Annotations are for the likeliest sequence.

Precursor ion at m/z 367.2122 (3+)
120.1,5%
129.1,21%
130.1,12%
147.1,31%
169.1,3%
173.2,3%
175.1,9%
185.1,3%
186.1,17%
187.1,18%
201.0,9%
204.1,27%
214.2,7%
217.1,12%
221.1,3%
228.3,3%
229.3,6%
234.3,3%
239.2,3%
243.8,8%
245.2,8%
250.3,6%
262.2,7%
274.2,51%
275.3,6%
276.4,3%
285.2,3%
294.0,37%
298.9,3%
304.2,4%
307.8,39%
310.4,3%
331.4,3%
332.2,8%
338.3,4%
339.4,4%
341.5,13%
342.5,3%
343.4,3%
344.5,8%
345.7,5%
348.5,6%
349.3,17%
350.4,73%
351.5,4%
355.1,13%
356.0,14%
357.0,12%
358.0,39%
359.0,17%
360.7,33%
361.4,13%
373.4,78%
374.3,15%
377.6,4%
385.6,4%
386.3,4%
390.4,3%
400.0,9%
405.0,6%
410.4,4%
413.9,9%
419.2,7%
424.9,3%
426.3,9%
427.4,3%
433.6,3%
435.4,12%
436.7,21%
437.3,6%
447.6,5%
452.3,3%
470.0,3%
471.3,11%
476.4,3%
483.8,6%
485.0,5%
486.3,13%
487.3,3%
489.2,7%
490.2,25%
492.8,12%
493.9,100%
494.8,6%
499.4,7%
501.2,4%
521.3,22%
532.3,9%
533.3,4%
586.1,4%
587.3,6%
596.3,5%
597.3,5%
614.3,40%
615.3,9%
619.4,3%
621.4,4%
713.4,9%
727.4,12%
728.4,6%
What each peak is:
- y1, 175.1
- y3 2+, 187.1
- b2, 228.3
- y2, 274.2
- b5 2+, 307.8
- precursor-H2O 3+, 361.4
- y3, 373.4
- y3 13C, 374.3
- b7 2+, 413.9
- y7 2+, 436.7
- y4, 486.3
- y4 13C, 487.3
- y8 2+, 493.9
- b4, 499.4
- b5, 614.3
- b5 13C, 615.3
- b6, 727.4
- b6 13C, 728.4
Peptide: INRDDIVVR
Est. probability: 99%
Modified residues: none | Elemental formula: C46H82N16O15 | Theoretical neutral mass: 1098.6146 Da | Measured neutral mass: 1098.615 Da | Order not fixed by the main ion series: R3-D4

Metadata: The material is from Magallana gigas. Conditions of this sample: material: gill mitochondria; extract: phosphoprotein-enriched mitochondrial proteins. The sample was digested using trypsin. The fragment scans are low resolution (about ±0.5 m/z).